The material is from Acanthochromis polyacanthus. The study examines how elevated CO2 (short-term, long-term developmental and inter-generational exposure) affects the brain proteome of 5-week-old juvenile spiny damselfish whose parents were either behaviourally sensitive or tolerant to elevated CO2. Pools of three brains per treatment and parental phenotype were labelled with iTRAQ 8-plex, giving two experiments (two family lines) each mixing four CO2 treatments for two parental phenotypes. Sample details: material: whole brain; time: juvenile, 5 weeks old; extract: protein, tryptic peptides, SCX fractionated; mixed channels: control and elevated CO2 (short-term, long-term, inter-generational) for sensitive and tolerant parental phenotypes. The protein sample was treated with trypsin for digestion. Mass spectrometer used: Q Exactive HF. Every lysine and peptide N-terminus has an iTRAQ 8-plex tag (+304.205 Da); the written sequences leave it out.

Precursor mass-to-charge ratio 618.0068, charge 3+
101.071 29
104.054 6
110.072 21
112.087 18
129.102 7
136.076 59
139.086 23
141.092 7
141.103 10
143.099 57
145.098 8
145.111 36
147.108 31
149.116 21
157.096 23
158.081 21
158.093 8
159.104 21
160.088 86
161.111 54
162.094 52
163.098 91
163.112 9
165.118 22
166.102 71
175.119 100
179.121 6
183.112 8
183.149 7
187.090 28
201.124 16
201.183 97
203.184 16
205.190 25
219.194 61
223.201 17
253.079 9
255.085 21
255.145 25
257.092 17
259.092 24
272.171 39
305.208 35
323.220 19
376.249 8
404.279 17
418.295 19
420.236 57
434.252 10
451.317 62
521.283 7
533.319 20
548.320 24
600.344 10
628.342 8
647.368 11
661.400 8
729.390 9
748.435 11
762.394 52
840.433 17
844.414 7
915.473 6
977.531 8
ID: DINDLTQSIYIPR
Probability correct: 50%
Other possibilities: DINDITQSIYIPR [50%]
Observed mass: 1850.999 Da
Peak labels (first sequence): 175.119 -> y1 +R | 272.171 -> y2 +P | 548.320 -> y4 +YI | 661.400 -> y5 +I | 748.435 -> y6 +S | 977.531 -> y8 +TQ | 420.236 -> b1 +D | 533.319 -> b2 +I | 647.368 -> b3 +N | 762.394 -> b4 +D | 158.093 -> y1-NH3 | 255.145 -> y2-NH3 | 101.071 -> imm(Q) | 112.087 -> imm(R-NH3) | 136.076 -> imm(Y)